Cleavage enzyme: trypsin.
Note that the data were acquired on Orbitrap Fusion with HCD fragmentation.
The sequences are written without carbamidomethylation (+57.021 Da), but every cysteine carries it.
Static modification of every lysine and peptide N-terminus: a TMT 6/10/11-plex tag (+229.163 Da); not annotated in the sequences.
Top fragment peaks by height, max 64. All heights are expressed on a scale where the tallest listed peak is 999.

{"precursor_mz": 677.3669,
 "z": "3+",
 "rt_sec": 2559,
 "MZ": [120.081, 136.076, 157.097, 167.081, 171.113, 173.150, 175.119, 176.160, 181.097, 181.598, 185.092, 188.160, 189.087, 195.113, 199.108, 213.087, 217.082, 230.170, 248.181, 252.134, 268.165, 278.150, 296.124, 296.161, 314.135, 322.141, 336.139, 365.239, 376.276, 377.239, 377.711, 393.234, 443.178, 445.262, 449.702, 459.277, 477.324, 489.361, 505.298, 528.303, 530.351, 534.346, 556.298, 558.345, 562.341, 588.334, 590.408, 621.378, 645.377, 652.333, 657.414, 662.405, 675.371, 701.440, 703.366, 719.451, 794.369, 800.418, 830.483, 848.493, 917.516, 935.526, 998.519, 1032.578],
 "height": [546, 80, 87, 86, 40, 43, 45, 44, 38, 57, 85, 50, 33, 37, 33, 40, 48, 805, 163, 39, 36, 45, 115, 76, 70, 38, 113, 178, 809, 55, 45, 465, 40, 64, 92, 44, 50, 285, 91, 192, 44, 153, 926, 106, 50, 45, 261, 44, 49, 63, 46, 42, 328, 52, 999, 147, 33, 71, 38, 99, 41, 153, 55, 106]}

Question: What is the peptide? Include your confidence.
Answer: YYFPPTPSEETLK, very strong

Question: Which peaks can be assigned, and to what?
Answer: 120.081 (Imm-F), 136.076 (Imm-Y), 157.097 (int(PS-28)), 167.081 (int(PS-18)), 171.113 (int(PT-28)), 181.097 (int(PT-18)), 185.092 (int(PS)), 189.087 (int(SE-28)), 195.113 (int(PP)), 199.108 (int(PT)), 217.082 (int(SE)), 230.170 (intact tag), 278.150 (int(PPT-18)), 296.124 (int(PSE-18)), 296.161 (int(PPT)), 314.135 (int(PSE)), 365.239 (a1), 376.276 (y1), 393.234 (b1), 443.178 (int(PSEE)), 489.361 (y2), 528.303 (a2), 556.298 (b2), 590.408 (y3), 675.371 (a3), 701.440 (y4-18), 703.366 (b3), 719.451 (y4), 800.418 (b4), 830.483 (y5-18), 848.493 (y5), 917.516 (y6-18), 935.526 (y6), 998.519 (b6), 1032.578 (y7)

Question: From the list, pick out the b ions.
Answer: b1, b2, b3, b4 and b6.

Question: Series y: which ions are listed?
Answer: y1, y2, y3, y4, y5, y6 and y7.